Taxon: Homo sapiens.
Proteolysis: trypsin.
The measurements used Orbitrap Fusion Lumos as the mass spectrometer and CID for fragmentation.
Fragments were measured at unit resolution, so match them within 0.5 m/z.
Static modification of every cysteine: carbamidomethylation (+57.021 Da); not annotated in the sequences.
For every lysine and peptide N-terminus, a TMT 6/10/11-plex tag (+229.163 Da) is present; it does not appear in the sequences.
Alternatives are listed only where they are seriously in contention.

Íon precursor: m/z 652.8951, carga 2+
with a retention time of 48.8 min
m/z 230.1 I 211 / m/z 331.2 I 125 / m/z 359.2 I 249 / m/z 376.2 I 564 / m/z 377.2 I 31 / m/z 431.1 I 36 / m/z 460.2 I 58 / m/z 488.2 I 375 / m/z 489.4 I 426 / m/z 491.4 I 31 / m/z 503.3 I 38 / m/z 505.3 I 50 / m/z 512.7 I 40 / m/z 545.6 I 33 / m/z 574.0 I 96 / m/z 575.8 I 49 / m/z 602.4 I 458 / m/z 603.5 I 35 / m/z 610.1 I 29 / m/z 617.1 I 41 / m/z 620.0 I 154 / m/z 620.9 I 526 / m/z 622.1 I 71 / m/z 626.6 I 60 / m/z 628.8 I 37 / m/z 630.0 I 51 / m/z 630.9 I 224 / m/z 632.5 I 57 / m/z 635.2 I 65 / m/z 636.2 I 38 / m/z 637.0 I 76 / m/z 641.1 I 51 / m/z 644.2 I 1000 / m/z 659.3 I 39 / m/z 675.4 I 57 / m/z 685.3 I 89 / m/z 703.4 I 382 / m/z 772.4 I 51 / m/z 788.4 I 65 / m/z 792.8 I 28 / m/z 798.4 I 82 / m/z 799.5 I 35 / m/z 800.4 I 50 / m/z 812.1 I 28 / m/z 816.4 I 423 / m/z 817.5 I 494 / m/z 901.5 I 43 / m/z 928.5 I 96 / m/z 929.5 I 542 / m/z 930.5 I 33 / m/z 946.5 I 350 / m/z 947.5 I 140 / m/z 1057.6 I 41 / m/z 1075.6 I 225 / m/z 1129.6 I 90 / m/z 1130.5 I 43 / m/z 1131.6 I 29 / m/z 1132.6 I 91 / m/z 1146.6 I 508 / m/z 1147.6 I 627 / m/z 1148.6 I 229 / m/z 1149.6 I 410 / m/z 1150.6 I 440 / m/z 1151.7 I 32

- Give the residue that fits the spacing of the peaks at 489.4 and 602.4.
  A difference of 113.0 is observed; it matches leucine or isoleucine (L/I), residue mass 113.1.

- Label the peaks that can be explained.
  a1 331.2
b1 359.2
y1 376.2
y1 13C 377.2
a2 460.2
b2 488.2
y2 489.4
y3 602.4
y3 13C 603.5
p-H2O²⁺ 644.2
a4 675.4
b4-H2O 685.3
y4 703.4
a5 788.4
b5-H2O 798.4
y5-NH3 800.4
b5 816.4
y5 817.5
a6 901.5
y6-H2O 928.5
b6 929.5
b6 13C 930.5
y6 946.5
y6 13C 947.5

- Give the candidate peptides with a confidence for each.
  EENTLLK
Est. probability: 95%
Competing matches: none close

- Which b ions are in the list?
  b1, b2, b5 and b6.

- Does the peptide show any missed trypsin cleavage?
  It has none.